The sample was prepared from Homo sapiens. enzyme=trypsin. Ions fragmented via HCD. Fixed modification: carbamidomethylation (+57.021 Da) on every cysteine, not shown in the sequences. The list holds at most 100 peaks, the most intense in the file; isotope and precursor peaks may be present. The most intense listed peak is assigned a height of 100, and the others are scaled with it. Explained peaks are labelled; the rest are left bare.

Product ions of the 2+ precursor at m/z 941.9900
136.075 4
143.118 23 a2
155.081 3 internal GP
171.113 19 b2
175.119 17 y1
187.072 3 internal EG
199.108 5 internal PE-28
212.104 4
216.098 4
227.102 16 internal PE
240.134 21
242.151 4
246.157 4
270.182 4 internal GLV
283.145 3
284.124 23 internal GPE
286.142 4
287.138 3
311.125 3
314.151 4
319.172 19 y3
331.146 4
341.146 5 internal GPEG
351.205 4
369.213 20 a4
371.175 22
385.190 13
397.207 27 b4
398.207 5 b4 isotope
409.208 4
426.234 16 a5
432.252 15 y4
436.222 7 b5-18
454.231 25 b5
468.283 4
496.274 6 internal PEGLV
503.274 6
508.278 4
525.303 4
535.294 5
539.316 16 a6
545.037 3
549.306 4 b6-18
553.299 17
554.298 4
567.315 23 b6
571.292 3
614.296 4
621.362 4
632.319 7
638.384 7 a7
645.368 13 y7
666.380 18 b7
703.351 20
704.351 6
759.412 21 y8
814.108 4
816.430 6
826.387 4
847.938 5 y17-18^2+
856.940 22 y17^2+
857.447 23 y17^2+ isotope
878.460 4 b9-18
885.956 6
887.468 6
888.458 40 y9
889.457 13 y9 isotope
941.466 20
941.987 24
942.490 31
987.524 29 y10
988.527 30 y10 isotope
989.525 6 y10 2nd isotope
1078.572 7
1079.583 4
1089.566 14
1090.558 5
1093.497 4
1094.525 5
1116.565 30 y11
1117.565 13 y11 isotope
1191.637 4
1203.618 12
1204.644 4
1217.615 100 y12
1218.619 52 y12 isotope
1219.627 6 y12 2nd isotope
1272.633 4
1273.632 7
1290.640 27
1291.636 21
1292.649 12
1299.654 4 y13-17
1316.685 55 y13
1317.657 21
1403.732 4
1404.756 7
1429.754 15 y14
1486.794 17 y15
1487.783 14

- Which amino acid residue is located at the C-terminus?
  Arginine (R).

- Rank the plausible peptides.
  IGPEGLVTQ[Deamidated]VENGGVLGSR (confidence 90%)

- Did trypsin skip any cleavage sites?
  No site was missed.